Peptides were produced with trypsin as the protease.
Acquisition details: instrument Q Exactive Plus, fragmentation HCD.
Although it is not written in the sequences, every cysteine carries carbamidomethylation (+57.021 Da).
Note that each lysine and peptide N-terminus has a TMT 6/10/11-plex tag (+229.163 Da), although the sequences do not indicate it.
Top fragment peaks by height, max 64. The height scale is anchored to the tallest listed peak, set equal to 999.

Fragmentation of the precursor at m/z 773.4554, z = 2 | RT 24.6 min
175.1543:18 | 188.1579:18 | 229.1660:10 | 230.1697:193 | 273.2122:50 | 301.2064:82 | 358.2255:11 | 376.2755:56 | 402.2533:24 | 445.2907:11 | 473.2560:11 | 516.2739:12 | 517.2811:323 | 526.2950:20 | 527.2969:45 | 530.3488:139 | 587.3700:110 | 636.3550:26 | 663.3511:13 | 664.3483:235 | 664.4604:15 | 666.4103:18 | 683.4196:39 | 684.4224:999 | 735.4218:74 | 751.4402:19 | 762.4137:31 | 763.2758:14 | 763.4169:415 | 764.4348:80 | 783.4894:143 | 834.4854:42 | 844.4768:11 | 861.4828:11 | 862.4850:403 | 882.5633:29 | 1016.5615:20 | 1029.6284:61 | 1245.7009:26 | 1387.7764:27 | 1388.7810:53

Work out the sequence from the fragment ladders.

For precursor m/z 773.4554 and charge 2+: neutral mass 1544.896 Da.

y ions, from the C-terminus, starting at water plus a proton (19.018):
y1 376.2755: +357.2577 = K(+229.16)
y3 530.3488: +154.0733 = a gap (could be G + P, in either order)
y4 587.3700: +57.0212 = G
y5 684.4224: +97.0524 = P
y6 783.4894: +99.0670 = V
y7 882.5633: +99.0739 = V
y8 1029.6284: +147.0651 = F
y10 1245.7009: +216.0725 = a gap (could be D + T, or E + S, in either order)
Step from the last y ion to MH+: 300.20 = A with the terminal +229.16

From a start of one proton (1.007), the b ions read from the N-terminal end:
b1 301.2064: +300.1991 = A with the terminal +229.16
b2 402.2533: +101.0469 = T
b3 517.2811: +115.0278 = D
b4 664.3483: +147.0672 = F
b5 763.4169: +99.0686 = V
b6 862.4850: +99.0681 = V
b8 1016.5615: +154.0765 = a gap (could be G + P, in either order)
From the last b ion to the whole peptide (MH+, less water): 511.33 = a gap (residues unknown)

Partial sequence: ATDFVVPG<gap 154.0733>K.

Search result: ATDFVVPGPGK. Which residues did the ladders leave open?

154.0733 = PG (calculated 154.074)
The peptide's calculated mass is 1544.897 Da.

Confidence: high, 99%
Annotation: {"tag ion": 230.1697, "a1+": 273.2122, "b1+": 301.2064, "y1+": 376.2755, "b2+": 402.2533, "b3+": 517.2811, "y3+": 530.3488, "y4+": 587.3700, "a4+": 636.3550, "b4+": 664.3483, "y5+": 684.4224, "a5+": 735.4218, "b5+": 763.4169, "y6+": 783.4894, "a6+": 834.4854, "b6-H2O+": 844.4768, "b6+": 862.4850, "y7+": 882.5633, "b8+": 1016.5615, "y8+": 1029.6284, "y10+": 1245.7009}